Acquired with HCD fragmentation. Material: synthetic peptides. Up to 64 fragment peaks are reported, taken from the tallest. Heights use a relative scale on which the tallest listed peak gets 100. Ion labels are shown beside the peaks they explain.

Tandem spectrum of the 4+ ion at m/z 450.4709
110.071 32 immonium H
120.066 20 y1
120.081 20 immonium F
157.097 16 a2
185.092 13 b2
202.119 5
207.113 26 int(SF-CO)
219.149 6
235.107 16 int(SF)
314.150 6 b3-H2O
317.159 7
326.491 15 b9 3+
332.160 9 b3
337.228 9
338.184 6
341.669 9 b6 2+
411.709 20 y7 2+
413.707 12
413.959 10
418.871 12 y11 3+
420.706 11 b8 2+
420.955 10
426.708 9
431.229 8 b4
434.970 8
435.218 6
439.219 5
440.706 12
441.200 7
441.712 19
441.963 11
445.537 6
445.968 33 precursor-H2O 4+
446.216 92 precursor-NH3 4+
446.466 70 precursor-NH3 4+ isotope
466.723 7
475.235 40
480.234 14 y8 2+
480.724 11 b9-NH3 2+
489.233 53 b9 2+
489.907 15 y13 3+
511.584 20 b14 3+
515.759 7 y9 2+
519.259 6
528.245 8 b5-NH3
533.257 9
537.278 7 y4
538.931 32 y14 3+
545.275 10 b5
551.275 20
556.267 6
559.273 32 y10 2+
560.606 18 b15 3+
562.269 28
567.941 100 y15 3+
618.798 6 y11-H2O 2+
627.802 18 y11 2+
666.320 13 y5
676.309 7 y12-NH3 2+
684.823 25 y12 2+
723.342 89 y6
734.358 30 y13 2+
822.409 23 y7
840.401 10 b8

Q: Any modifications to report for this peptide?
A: No, none.

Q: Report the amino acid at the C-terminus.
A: Residue: threonine (T).

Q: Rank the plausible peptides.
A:
#1 PSFVNHSAHVGERNFT - very strong

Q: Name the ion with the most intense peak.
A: That's y15 3+ at m/z 567.941, in other words the last 15 residues (SFVNHSAHVGERNFT), charge 3+.

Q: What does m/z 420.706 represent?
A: The peak at m/z 420.706 is the ion b8 2+, which here means the first 8 residues (PSFVNHSA), charge 2+.

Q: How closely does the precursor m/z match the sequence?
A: m/z (calc) = 450.4709; error = -0.1 ppm.

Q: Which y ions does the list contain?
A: y1, y4, y5, y6, y7, y8, y9, y10, y11, y12, y13, y14 and y15.